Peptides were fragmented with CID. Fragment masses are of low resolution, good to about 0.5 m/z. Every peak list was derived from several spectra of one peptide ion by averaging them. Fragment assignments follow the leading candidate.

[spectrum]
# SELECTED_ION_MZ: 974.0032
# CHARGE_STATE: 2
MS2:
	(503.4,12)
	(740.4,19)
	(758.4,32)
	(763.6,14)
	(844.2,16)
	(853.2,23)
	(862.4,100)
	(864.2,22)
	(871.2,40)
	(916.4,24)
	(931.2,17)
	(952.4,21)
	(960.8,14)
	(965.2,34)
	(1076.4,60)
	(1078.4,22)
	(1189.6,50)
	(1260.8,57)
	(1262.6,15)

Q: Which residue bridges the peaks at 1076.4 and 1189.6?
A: Measured gap 113.2 versus residue mass 113.1: a match to leucine or isoleucine (L/I).

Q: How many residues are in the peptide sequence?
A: The peptide has 17 residues.

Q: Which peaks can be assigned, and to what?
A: y7 862.4, y9 1076.4, y11 1260.8, y10 1189.6, b8 871.2, p-H2O++ 965.2, b7 758.4, y16++ 916.4, b9-H2O 952.4, b7-H2O 740.4, y6 763.6, y4 503.4

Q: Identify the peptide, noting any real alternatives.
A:
#1 DLTDELALVDVMEDKLK	near certain, 99%